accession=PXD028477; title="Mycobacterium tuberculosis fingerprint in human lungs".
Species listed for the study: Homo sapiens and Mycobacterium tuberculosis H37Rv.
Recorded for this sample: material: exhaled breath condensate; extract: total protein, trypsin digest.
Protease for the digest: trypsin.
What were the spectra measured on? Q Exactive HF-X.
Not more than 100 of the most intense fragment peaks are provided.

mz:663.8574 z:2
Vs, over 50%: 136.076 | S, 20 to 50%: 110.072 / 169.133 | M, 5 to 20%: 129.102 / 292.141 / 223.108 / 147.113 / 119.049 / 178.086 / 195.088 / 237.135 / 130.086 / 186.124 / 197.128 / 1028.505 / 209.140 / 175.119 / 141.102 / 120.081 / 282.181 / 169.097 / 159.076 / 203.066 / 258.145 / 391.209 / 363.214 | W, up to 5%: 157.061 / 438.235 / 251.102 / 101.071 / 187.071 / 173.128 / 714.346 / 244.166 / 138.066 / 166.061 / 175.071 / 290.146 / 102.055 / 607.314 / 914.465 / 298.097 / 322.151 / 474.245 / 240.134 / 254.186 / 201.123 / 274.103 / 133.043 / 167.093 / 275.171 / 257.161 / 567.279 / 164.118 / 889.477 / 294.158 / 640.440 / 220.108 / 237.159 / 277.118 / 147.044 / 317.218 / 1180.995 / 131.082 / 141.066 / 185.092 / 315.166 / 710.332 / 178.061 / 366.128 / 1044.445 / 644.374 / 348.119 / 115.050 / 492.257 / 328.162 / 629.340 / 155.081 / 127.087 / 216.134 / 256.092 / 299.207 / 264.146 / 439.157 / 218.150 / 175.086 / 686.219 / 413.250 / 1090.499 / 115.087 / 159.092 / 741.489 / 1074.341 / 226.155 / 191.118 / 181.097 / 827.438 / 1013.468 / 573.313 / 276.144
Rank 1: LK(cam)NSLFEYQK, 0.70; or anything else, 0.30
Explained peaks:
m/z 136.076: imm(Y)
m/z 129.102: y1-H2O
m/z 147.113: y1
m/z 130.086: y1-NH3
m/z 1028.505: y8
m/z 120.081: imm(F)
m/z 282.181: b2-NH3
m/z 258.145: y2-NH3
m/z 438.235: y3
m/z 101.071: imm(Q)
m/z 714.346: y5
m/z 102.055: imm(E)
m/z 607.314: y9++
m/z 914.465: y7
m/z 275.171: y2
m/z 257.161: y2-H2O
m/z 567.279: y4
m/z 889.477: b7
m/z 315.166: int NSL
m/z 299.207: b2
m/z 413.250: b3
m/z 827.438: y6